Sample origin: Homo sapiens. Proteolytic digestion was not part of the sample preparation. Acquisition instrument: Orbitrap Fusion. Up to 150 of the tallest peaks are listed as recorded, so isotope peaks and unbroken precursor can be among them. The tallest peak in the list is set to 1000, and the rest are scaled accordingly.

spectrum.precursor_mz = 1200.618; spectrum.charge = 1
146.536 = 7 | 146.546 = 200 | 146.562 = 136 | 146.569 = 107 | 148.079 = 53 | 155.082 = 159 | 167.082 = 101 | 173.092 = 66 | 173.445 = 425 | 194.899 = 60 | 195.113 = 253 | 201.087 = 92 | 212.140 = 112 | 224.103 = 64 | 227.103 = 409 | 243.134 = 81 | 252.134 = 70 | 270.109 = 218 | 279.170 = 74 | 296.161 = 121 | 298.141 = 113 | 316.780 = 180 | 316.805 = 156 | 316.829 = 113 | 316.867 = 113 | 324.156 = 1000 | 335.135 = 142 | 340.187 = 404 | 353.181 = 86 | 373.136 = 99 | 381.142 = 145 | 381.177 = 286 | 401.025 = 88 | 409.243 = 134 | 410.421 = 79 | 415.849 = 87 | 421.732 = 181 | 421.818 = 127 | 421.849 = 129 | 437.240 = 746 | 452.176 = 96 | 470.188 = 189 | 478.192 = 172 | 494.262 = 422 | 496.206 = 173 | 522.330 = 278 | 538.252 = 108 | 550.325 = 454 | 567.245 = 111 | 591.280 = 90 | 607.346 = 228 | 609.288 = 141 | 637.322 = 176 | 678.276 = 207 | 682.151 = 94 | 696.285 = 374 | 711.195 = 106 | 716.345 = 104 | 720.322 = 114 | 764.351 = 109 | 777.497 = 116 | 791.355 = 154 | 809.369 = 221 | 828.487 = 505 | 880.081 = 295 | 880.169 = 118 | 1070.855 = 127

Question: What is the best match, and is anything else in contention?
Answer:
* AEDGPPELLFI: 0.99

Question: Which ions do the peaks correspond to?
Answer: a2 173.092, b2 201.087, y2 279.170, b4 373.136, b5-H2O 452.176, b5 470.188, b6 567.245, b7-H2O 678.276, b7 696.285, b8-H2O 791.355, b8 809.369, y7 828.487

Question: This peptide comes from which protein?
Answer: Histone-binding protein RBBP4 (RBBP4, Q09028), residues 359 to 369; it is shared, with other genes numbering 1.